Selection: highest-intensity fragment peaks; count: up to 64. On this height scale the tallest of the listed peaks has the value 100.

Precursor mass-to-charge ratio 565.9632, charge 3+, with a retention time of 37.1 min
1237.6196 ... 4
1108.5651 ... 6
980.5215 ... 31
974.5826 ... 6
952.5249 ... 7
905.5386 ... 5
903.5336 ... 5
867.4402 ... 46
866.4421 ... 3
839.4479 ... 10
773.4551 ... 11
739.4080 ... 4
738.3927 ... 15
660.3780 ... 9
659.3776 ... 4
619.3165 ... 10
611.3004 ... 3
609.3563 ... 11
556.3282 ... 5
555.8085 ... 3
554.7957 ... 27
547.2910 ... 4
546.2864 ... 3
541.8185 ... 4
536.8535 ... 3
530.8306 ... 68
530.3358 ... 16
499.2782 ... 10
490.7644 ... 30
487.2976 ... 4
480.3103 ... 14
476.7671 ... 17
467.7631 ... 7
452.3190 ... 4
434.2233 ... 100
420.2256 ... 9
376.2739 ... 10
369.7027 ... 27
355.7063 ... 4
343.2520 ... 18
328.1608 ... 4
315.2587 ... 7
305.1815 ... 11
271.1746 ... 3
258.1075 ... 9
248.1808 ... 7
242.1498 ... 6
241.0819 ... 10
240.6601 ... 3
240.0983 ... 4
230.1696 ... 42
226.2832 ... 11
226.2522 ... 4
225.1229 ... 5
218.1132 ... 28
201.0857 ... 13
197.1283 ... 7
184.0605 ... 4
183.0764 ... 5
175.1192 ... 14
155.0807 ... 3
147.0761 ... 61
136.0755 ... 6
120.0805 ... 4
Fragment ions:
mz,ion
147.08,y1 +Q
218.11,y2 +A
343.25,b1 +(tmt)-L
480.31,b2 +H
240.66,b2^2+
609.36,b3 +E
305.18,b3^2+
738.39,b4 +E
369.70,b4^2+
867.44,b5 +E
434.22,b5^2+
980.52,b6 +I
490.76,b6^2+
554.80,b7^2+ +Q
1237.62,b8 +E
619.32,b8^2+
201.09,y2-NH3
328.16,y3-H2O
546.29,b7-NH3^2+
315.26,a1
452.32,a2
839.45,a5
952.52,a6
240.10,internal QE-H2O
242.15,internal IQ
258.11,internal QE
230.17,intact tag
Sequence: (tmt)-LHEEEIQELQAQ (confidence 99%)
Formula: C70[13C]4H119N18[15N]O26 | Calculated mass: 1694.8678 Da | Precursor mass error: -0.0 ppm | Intensity explained: 64% | Backbone bonds with an ion: 10 of 11 | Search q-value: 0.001 | Organism: Homo sapiens | Order not shown by the fragments: L9-Q10

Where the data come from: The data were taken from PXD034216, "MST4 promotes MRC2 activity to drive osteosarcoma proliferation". The sample originates from Homo sapiens. Sample details: strain: SaOS-2; material: osteosarcoma cells; tmt mix: MST4 overexpression and empty vector control, three replicates each. Peptides were generated by digestion with trypsin. Instrument: Orbitrap Fusion, HCD.